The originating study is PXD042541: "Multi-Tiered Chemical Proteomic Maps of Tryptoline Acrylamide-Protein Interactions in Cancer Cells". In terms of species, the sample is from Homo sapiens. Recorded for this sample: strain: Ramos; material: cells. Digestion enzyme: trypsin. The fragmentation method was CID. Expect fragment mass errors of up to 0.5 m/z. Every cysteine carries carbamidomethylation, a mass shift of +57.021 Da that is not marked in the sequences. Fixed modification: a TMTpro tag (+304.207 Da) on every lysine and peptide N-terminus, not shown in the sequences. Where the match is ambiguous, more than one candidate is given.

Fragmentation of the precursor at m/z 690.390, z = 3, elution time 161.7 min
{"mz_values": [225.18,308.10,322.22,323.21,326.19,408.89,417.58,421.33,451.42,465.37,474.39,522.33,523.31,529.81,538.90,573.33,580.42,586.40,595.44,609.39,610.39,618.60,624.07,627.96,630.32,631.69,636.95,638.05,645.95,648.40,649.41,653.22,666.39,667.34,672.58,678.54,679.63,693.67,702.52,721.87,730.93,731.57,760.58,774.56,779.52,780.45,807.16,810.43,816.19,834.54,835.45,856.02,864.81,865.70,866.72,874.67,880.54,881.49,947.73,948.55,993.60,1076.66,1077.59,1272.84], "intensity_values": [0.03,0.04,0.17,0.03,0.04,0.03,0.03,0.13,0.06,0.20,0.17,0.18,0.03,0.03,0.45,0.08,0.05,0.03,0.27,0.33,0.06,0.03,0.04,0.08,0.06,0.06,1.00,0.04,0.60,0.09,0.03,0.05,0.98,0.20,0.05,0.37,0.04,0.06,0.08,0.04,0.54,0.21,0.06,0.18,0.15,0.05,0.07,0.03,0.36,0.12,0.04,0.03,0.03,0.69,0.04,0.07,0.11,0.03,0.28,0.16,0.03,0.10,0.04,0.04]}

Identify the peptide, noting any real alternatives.
VVDDTLELTLGSTVFR (prob. 99%)

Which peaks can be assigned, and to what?
b9-H2O++ = 636.95, y6+ = 666.39, b14-H2O++ = 865.70, b9++ = 645.95, b11++ = 730.93, b7++ = 538.90, b13-H2O++ = 816.19, y5+ = 609.39, b6+ = 947.73, b8++ = 595.44, y6+ isotope = 667.34, y4+ = 522.33, b12++ = 774.56, b6++ = 474.39, y2+ = 322.22, b6+ isotope = 948.55, y7+ = 779.52, y3+ = 421.33, b5+ = 834.54, y8+ = 880.54, b7+ = 1076.66, y6-H2O+ = 648.40, b10++ = 702.52, b14++ = 874.67, y5+ isotope = 610.39, y7+ isotope = 780.45, b9-H2O+ = 1272.84, b7+ isotope = 1077.59, b5+ isotope = 835.45, b8-H2O++ = 586.40, y4+ isotope = 523.31, y8+ isotope = 881.49, y9+ = 993.60